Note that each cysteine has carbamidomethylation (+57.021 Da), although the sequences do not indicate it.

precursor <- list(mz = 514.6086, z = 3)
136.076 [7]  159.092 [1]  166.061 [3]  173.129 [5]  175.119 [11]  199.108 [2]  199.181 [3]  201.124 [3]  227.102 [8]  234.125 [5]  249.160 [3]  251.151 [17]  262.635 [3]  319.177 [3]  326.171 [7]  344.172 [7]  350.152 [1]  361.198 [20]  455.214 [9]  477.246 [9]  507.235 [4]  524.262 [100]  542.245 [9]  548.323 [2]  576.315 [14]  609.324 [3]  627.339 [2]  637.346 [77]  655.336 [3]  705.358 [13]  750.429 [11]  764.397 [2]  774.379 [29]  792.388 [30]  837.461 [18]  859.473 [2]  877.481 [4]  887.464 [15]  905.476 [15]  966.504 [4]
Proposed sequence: LHPEVESLIYWR
Estimated confidence: 99%
Calculated monoisotopic mass: 1540.8038 Da | Error: +0.1 ppm | Bond coverage: 9 of 11 | Precursor neutral mass: 1540.804 Da
Peak annotations: y3 = 524.262, y4 = 637.346, b7 = 792.388, b7-H2O = 774.379, y2 = 361.198, y6 = 837.461, b2 = 251.151, b8-H2O = 887.464, b8 = 905.476, b5 = 576.315, b6 = 705.358, y5 = 750.429, y1 = 175.119, int. PEVE = 455.214, b4 = 477.246, int. PEVES = 542.245, int. PE = 227.102, int. PEV = 326.171, y2-NH3 = 344.172, imm Y = 136.076, int. SL-CO = 173.129, a8 = 877.481, y3-NH3 = 507.235, y7 = 966.504, int. SL = 201.124, y3^2 = 262.635, y4^2 = 319.177, a5 = 548.323, a7 = 764.397, int. PE-CO = 199.108, imm W = 159.092, int. YW = 350.152

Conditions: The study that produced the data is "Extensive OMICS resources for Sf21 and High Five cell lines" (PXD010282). Species listed for the study: Spodoptera frugiperda and Trichoplusia ni. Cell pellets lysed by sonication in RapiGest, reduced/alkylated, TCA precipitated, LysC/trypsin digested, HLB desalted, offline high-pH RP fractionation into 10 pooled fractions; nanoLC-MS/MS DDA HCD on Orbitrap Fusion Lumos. Experimental condition: strain: High Five; material: cells; extract: tryptic peptides, high pH reversed-phase prefractionated; method: MaxQuant Andromeda peak list, HCD FTMS. The proteins underwent trypsin digestion. The software merged each recognised isotope cluster into one peak at charge 1.